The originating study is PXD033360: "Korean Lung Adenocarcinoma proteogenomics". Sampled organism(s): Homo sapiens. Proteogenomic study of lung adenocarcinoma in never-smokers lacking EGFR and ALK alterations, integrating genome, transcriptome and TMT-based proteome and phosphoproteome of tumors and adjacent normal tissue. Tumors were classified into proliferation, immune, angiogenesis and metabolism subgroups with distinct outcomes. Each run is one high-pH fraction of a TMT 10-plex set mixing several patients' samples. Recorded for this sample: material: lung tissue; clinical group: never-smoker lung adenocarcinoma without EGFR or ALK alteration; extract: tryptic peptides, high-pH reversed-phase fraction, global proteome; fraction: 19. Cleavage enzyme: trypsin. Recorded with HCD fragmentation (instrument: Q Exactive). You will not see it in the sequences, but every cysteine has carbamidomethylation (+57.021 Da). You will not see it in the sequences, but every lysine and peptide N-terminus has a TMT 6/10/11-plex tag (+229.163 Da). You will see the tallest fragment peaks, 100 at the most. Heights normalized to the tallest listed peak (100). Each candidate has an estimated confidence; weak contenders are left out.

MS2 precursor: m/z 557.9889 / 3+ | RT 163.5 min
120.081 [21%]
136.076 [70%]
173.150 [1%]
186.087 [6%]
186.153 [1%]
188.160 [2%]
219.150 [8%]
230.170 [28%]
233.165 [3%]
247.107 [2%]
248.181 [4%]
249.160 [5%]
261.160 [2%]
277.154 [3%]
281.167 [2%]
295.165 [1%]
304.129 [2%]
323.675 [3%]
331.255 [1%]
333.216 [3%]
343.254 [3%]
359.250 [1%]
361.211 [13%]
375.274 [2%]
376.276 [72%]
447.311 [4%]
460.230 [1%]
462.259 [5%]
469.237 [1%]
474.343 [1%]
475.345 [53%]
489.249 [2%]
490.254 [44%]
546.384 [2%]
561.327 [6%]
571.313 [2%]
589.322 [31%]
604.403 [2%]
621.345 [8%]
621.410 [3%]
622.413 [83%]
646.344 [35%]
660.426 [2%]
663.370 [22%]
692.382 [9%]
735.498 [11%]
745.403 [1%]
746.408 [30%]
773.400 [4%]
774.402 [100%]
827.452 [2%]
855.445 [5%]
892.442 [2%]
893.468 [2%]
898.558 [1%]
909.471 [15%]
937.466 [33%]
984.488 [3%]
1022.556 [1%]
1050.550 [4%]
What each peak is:
mz,ion
120.081,imm(F)
136.076,imm(Y)
186.087,int GQ
230.170,cleaved tag
233.165,int IF-CO
249.160,int YI-CO
261.160,int IF
277.154,int YI
333.216,a1
359.250,y1-NH3
361.211,b1
376.276,y1
462.259,a2
475.345,y2
490.254,b2
561.327,a3
571.313,b3-H2O
589.322,b3
604.403,y3-H2O
622.413,y3
646.344,b4
735.498,y4
746.408,a5
774.402,b5
898.558,y5
909.471,a6
937.466,b6
1022.556,a7
1050.550,b7
Peptide: MEVGQYIFVK
ID confidence: confident
Modifications: only the fixed ones | Intensity explained: 86% | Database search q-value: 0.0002 | From protein: NADPH oxidase 2 (CYBB, P04839) | Protein positions: 319-328 | Organism: Homo sapiens | Residues the ladder does not order: none